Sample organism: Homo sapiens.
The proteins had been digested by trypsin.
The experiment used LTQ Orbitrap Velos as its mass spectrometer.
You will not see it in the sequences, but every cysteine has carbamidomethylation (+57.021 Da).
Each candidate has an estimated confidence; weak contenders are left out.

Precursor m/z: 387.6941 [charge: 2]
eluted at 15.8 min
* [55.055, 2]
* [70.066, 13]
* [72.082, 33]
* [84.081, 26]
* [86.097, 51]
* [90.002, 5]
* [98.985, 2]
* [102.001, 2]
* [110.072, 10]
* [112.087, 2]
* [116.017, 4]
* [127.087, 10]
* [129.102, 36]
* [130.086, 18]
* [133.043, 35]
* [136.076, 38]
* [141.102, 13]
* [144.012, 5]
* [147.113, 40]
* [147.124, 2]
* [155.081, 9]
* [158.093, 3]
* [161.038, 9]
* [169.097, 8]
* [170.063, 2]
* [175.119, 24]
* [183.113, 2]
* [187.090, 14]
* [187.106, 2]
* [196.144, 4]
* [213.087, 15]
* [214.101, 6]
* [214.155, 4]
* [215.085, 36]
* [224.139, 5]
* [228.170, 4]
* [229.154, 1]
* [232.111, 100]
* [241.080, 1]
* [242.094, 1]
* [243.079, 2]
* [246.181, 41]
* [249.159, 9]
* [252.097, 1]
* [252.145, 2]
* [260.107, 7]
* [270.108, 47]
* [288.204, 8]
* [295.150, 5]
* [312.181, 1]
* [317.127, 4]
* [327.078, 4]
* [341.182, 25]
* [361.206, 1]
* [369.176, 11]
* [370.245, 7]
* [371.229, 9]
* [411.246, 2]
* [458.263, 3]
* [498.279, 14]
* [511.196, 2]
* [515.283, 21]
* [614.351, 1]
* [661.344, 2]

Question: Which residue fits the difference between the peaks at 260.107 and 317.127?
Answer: A residue mass of 57.021, that of glycine (G), matches the observed gap of 57.020.

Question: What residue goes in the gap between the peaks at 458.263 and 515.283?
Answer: Measured gap 57.020 versus residue mass 57.021: a match to glycine (G).

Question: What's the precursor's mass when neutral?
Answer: It is 773.374 Da, since (m/z − 1.00728) × 2 gives that value.

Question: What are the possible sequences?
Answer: CVGPDVK
Match confidence: 99%

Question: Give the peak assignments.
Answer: 147.11 -> y1; 246.18 -> y2; 361.21 -> y3; 458.26 -> y4; 515.28 -> y5; 614.35 -> y6; 260.11 -> b2; 317.13 -> b3; 129.10 -> y1-18; 130.09 -> y1-17; 228.17 -> y2-18; 229.15 -> y2-17; 242.09 -> b2-18; 511.20 -> b5-18; 133.04 -> a1; 232.11 -> a2; 270.11 -> internal-GPD; 369.18 -> internal-VGPD; 70.07 -> P immonium; 72.08 -> V immonium; 84.08 -> K-17 immonium

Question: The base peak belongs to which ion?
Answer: The signal at m/z 232.111 corresponds to a2, namely the first 2 residues (CV), charge 1+, minus CO.

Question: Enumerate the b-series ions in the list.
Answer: b2 and b3.

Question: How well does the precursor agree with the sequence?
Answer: Theoretical m/z = 387.6944, thus error = -0.7 ppm.